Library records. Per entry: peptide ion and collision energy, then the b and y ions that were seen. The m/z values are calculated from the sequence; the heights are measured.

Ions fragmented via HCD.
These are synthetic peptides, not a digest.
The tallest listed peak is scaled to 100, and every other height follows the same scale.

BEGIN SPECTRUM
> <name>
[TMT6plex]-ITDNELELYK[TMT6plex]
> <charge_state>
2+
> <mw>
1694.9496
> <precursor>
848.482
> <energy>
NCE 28
m/z  intensidade (%)  atribuição
343.254  71.0  b1
376.276  53.0  y1
444.302  19.0  b2
539.339  38.0  y2
559.329  100.0  b3
652.423  37.0  y3
673.372  10.0  b4
781.466  24.0  y4
802.414  31.0  b5
894.550  29.0  y5
915.498  18.0  b6
1023.592  7.0  y6
1044.541  30.0  b7
1137.635  54.0  y7
1157.625  23.0  b8
1252.662  8.0  y8
1320.688  16.0  b9
1353.710  35.0  y9
END SPECTRUM

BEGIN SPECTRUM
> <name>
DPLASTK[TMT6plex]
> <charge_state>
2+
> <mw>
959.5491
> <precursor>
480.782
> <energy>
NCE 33
m/z  intensidade (%)  atribuição
213.087  32.0  b2
326.171  51.0  b3
376.276  26.0  y1
397.208  23.0  b4
423.268  5.0  y6(2+)
477.323  30.0  y2
484.240  3.0  b5
564.355  100.0  y3
635.393  81.0  y4
748.477  19.0  y5
END SPECTRUM

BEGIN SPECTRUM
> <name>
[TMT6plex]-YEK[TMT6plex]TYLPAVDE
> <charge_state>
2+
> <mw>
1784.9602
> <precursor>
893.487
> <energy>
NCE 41
m/z  intensidade (%)  atribuição
148.060  4.0  y1
263.087  13.0  y2
362.156  2.0  y3
393.234  10.0  b1
522.276  15.0  b2
530.246  7.0  y5
572.326  100.0  b5(2+)
628.868  64.0  b6(2+)
677.395  8.0  b7(2+)
712.913  13.0  b8(2+)
762.447  2.0  b9(2+)
819.961  2.0  b10(2+)
879.534  9.0  b3
980.582  12.0  b4
1143.645  9.0  b5
1256.729  4.0  b6
END SPECTRUM

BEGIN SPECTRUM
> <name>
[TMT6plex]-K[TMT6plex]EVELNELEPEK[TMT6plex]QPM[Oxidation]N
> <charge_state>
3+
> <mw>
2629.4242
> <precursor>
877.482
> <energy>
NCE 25
m/z  intensidade (%)  atribuição
280.096  2.0  y2
358.739  1.0  b2(2+)
377.149  26.0  y3
408.273  2.0  b3(2+)
472.794  5.0  b4(2+)
505.208  3.0  y4
529.337  5.0  b5(2+)
544.784  34.0  y7(2+)
586.358  6.0  b6(2+)
609.305  3.0  y8(2+)
650.879  29.0  b7(2+)
665.847  1.0  y9(2+)
707.421  33.0  b8(2+)
771.943  100.0  b9(2+)
820.469  2.0  b10(2+)
862.465  3.0  y5
884.990  4.0  b11(2+)
991.508  1.0  y6
1057.666  1.0  b5
1063.619  7.0  b12(2+)
1088.561  22.0  y7
1127.649  16.0  b13(2+)
1217.603  3.0  y8
1300.751  1.0  b7
1330.687  1.0  y9
1542.878  2.0  b9
END SPECTRUM

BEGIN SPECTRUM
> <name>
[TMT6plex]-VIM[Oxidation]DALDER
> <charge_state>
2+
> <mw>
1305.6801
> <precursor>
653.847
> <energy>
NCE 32
m/z  intensidade (%)  atribuição
175.119  30.0  y1
304.162  100.0  y2
329.239  16.0  b1
419.188  1.0  y3
442.323  9.0  b2
603.310  23.0  y5
704.385  10.0  b4
718.337  2.0  y6
775.422  4.0  b5
865.372  1.0  y7
888.506  3.0  b6
978.456  3.0  y8
1003.533  18.0  b7
END SPECTRUM

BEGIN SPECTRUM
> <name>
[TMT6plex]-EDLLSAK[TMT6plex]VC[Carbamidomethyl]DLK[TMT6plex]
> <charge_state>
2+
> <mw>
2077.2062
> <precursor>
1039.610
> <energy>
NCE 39
m/z  intensidade (%)  atribuição
359.213  16.0  b1
376.276  25.0  y1
474.240  100.0  b2
489.360  42.0  y2
587.324  36.0  b3
604.387  6.0  y3
608.371  3.0  b7(2+)
610.875  1.0  y6(2+)
646.394  1.0  y7(2+)
657.905  1.0  b8(2+)
689.910  2.0  y8(2+)
700.408  24.0  b4
737.921  1.0  b9(2+)
746.452  1.0  y9(2+)
764.417  12.0  y4
787.440  19.0  b5
795.434  6.0  b10(2+)
802.994  3.0  y10(2+)
858.477  9.0  b6
860.508  2.0  y11(2+)
863.486  10.0  y5
1215.735  13.0  b7
1220.744  5.0  y6
1291.781  3.0  y7
1314.803  4.0  b8
1378.813  5.0  y8
1474.834  1.0  b9
1491.897  3.0  y9
1589.861  10.0  b10
1604.981  2.0  y10
END SPECTRUM

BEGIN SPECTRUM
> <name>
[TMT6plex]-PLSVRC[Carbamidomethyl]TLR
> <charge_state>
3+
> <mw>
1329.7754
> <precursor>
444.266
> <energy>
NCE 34
m/z  intensidade (%)  atribuição
175.119  100.0  y1
275.144  3.0  y4(2+)
288.203  12.0  y2
327.223  4.0  b1
353.195  7.0  y5(2+)
389.251  15.0  y3
391.758  21.0  b5(2+)
402.729  3.0  y6(2+)
440.307  40.0  b2
446.245  5.0  y7(2+)
471.773  8.0  b6(2+)
502.787  7.0  y8(2+)
522.297  55.0  b7(2+)
527.339  61.0  b3
549.281  45.0  y4
578.839  65.0  b8(2+)
626.407  10.0  b4
END SPECTRUM

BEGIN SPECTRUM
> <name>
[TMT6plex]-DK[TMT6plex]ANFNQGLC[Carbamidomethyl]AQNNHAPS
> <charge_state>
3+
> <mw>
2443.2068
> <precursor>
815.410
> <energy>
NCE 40
m/z  intensidade (%)  atribuição
203.103  31.0  y2
274.140  3.0  y3
345.197  27.0  b1
351.731  8.0  b2(2+)
387.250  8.0  b3(2+)
444.271  36.0  b4(2+)
517.805  19.0  b5(2+)
574.827  47.0  b6(2+)
638.856  44.0  b7(2+)
667.367  100.0  b8(2+)
702.455  5.0  b2
723.909  42.0  b9(2+)
773.492  4.0  b3
803.924  24.0  b10(2+)
839.443  11.0  b11(2+)
887.535  8.0  b4
903.472  7.0  b12(2+)
960.494  4.0  b13(2+)
1017.515  4.0  b14(2+)
1034.604  5.0  b5
1148.646  8.0  b6
1276.705  4.0  b7
1333.726  4.0  b8
1446.811  3.0  b9
END SPECTRUM

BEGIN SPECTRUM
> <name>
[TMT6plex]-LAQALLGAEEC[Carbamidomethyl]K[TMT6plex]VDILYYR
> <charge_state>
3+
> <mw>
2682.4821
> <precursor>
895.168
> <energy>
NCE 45
m/z  intensidade (%)  atribuição
175.119  56.0  y1
338.182  16.0  y2
343.254  78.0  b1
414.291  59.0  b2
501.246  15.0  y3
542.350  99.0  b3
613.387  100.0  b4
614.330  5.0  y4
726.471  55.0  b5
727.414  95.0  y5
729.902  3.0  y9(2+)
794.424  2.0  y10(2+)
839.555  15.0  b6
842.441  13.0  y6
871.997  2.0  b12(2+)
896.577  13.0  b7
922.974  1.0  y13(2+)
941.509  7.0  y7
967.614  5.0  b8
979.045  12.0  b14(2+)
1096.656  5.0  b9
1225.699  3.0  b10
1298.767  2.0  y8
1385.730  1.0  b11
1458.798  3.0  y9
1587.840  2.0  y10
1716.883  1.0  y11
1787.920  1.0  y12
1844.941  3.0  y13
END SPECTRUM

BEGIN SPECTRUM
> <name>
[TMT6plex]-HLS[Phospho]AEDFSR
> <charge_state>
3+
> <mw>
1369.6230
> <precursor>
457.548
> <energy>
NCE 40
m/z  intensidade (%)  atribuição
175.119  51.0  y1
184.118  16.0  b1(2+)
240.660  3.0  b2(2+)
262.151  18.0  y2
367.229  100.0  b1
409.219  50.0  y3
480.313  10.0  b2
524.246  36.0  y4
653.289  21.0  y5
724.326  6.0  y6
END SPECTRUM

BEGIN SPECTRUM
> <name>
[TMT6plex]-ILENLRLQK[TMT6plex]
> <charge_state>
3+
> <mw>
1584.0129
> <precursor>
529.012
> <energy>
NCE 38
m/z  intensidade (%)  atribuição
252.671  4.0  y2(2+)
343.254  80.0  b1
376.276  92.0  y1
387.263  8.0  y4(2+)
443.805  28.0  y5(2+)
456.338  48.0  b2
484.808  44.0  b6(2+)
500.827  72.0  y6(2+)
504.334  84.0  y2
541.350  8.0  b7(2+)
565.348  20.0  y7(2+)
585.381  76.0  b3
605.379  12.0  b8(2+)
617.418  88.0  y3
621.890  100.0  y8(2+)
699.424  96.0  b4
812.508  20.0  b5
END SPECTRUM

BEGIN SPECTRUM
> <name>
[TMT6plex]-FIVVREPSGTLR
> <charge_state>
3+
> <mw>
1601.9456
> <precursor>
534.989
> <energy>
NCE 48
m/z  intensidade (%)  atribuição
175.119  100.0  y1
195.129  8.0  y3(2+)
288.203  9.0  y2
315.682  3.0  y6(2+)
377.239  73.0  b1
389.251  4.0  y3
422.784  11.0  b5(2+)
446.272  8.0  y4
458.254  1.0  y8(2+)
487.305  5.0  b6(2+)
490.323  67.0  b2
507.788  1.0  y9(2+)
533.304  14.0  y5
557.322  2.0  y10(2+)
579.348  2.0  b8(2+)
589.391  38.0  b3
607.858  4.0  b9(2+)
613.864  2.0  y11(2+)
630.357  33.0  y6
688.460  9.0  b4
759.400  6.0  y7
END SPECTRUM

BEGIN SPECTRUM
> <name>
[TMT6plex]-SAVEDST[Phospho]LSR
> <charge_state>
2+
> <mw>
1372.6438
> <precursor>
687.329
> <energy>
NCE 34
m/z  intensidade (%)  atribuição
175.119  36.0  y1
262.151  22.0  y2
317.202  19.0  b1
322.144  3.0  y5(2+)
375.235  32.0  y3
388.239  15.0  b2
487.308  20.0  b3
616.350  27.0  b4
643.281  7.0  y5
731.377  100.0  b5
818.409  6.0  b6
END SPECTRUM